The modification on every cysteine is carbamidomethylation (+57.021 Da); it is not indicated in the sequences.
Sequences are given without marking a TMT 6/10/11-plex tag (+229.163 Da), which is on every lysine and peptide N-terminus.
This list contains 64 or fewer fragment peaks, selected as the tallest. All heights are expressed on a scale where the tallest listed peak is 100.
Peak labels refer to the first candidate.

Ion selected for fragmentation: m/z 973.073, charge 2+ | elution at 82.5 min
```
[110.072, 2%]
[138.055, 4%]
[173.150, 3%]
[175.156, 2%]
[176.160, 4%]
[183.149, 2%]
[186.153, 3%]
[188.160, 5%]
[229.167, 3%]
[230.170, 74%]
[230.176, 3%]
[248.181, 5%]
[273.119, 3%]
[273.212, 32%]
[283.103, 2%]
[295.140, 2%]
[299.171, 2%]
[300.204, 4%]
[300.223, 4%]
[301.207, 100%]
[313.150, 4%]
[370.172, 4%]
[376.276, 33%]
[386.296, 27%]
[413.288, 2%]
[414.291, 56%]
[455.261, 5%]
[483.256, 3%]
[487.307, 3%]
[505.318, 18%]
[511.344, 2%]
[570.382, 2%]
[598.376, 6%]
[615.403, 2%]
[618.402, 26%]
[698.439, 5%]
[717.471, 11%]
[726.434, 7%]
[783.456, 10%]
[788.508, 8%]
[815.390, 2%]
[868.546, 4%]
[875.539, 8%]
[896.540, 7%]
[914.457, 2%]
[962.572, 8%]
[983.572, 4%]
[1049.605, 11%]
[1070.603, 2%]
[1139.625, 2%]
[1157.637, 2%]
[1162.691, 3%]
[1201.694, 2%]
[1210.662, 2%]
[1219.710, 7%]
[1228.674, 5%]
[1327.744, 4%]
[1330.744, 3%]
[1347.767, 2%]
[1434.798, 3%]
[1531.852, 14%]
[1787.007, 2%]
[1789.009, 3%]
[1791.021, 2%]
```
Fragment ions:
tag ion 230.170
int SQG 273.119
a1 273.212
int PSQ-H2O 295.140
int QGL 299.171
b1 301.207
int PSQ 313.150
int PSQG 370.172
y1 376.276
a2 386.296
b2 414.291
int PSQGL 483.256
y2-H2O 487.307
y2 505.318
b3 511.344
a4 570.382
b4 598.376
y3 618.402
a5 698.439
y4 717.471
b5 726.434
b6 783.456
y5 788.508
a7 868.546
y6 875.539
b7 896.540
y7 962.572
b8 983.572
y8 1049.605
b9 1070.603
b10-H2O 1139.625
b10 1157.637
y9 1162.691
y10-H2O 1201.694
b11-H2O 1210.662
y10 1219.710
b11 1228.674
b12 1327.744
y11-NH3 1330.744
y11 1347.767
y12 1434.798
y13 1531.852
Potential peptides: {"ALPSQGLSSSAVLEK": "99%"}
Formula: C80[13C]8H151N19[15N]2O27
Monoisotopic mass: 1944.1297 Da
Protein match: Sphingosine-1-phosphate lyase 1 (SGPL1, O95470)
Residues: 115-129
Neutral mass: 1944.131 Da
Order taken from the database: none

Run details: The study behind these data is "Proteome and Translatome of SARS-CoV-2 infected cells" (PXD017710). Organism: Homo sapiens. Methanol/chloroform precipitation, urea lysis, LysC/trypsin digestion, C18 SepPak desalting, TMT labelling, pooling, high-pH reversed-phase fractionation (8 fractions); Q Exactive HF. Proteins were proteolysed with trypsin. Instrument: Q Exactive HF, HCD.